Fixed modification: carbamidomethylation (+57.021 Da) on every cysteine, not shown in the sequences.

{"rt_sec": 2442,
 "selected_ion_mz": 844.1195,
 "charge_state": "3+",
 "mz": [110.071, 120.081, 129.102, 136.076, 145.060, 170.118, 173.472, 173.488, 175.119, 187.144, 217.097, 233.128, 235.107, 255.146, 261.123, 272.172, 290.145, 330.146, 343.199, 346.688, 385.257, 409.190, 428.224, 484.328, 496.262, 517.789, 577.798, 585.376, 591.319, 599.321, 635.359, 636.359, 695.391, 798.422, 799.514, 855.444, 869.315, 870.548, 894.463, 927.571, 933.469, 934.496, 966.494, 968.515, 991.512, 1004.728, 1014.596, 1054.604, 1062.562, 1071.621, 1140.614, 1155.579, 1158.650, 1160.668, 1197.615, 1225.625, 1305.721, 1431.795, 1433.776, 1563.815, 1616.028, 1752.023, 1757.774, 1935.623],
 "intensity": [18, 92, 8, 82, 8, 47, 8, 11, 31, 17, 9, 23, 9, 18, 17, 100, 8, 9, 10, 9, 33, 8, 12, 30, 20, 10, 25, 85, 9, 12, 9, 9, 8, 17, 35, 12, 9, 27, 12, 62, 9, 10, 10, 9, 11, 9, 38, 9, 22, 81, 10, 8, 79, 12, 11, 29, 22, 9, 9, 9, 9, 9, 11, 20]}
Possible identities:
1. YPSLSLHGIEGAFSGSGAK[+86.0368]TVIPR [90%]
Modified residues: hydroxyisobutyrylation on K19
Elemental formula: C114H180N30O35
Theoretical neutral mass: 2529.3227 Da
Share of listed intensity explained: 73%
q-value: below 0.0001
Species: Mus musculus
Residues whose order the peaks leave open: Y1-P2, S3-H7
Peak identities: 110.071 [imm(H)]; 120.081 [imm(F)]; 136.076 [imm(Y)]; 145.060 [internal-SG]; 175.119 [y1]; 217.097 [internal-FS-H2O]; 233.128 [a2]; 235.107 [internal-FS]; 255.146 [y2-NH3]; 261.123 [b2]; 272.172 [y2]; 330.146 [b3-H2O]; 343.199 [internal-GAK[+86.0368]]; 385.257 [y3]; 428.224 [b8 2+]; 484.328 [y4]; 577.798 [b11 2+]; 585.376 [y5]; 798.422 [b7]; 799.514 [y6]; 855.444 [b8]; 870.548 [y7]; 927.571 [y8]; 968.515 [b9]; 1014.596 [y9]; 1054.604 [y10-NH3]; 1071.621 [y10]; 1158.650 [y11]; 1225.625 [b12]; 1305.721 [y12]; 1433.776 [y14]

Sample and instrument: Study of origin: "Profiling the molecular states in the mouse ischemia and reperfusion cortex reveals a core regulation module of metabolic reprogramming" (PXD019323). Origin (species): Mus musculus. Digestion of the proteins employed trypsin. Fragmentation was carried out by HCD, with Q Exactive Plus as the instrument.